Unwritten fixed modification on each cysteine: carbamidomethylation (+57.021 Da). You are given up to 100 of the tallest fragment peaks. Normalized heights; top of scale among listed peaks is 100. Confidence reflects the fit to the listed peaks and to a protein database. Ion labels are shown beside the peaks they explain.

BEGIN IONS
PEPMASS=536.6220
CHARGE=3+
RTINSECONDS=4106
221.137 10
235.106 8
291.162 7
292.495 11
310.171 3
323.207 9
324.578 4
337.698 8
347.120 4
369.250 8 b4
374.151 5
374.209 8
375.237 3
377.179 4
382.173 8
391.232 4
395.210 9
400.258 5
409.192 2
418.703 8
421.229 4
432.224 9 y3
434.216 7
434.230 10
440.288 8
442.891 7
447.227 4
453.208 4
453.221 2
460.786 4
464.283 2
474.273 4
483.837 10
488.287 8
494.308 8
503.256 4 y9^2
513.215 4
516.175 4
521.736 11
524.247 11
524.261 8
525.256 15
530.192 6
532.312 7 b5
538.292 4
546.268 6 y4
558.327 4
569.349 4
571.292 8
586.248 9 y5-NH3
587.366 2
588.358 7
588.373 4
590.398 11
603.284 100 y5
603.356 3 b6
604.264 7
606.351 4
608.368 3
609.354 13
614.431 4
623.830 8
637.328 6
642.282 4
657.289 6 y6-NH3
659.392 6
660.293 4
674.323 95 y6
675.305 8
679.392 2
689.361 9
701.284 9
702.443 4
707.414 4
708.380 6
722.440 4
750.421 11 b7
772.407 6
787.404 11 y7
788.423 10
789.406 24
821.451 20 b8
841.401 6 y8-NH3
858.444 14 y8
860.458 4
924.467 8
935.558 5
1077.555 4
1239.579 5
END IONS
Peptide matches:
1) ALLAYAFALAGNQER (prob. 99%)
Mods: none; Formula: C73H114N20O21; Matched intensity: 39%; Bonds covered: 9 of 14; Protein: Alpha-2-macroglobulin (A2M, Q7SIH1); Protein's organism: Bos taurus

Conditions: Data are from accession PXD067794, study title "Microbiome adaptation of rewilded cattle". Taxon: Bos taurus. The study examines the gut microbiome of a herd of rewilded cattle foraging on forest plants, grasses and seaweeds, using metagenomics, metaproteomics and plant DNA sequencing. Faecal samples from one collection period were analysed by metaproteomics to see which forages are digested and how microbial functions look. Sample conditions: material: feces; setting: rewilded free-ranging herd, forest and coastal foraging; extract: microbial cell protein, in-gel tryptic digest. Proteins were subjected to digestion with trypsin. Spectrometer: timsTOF Pro.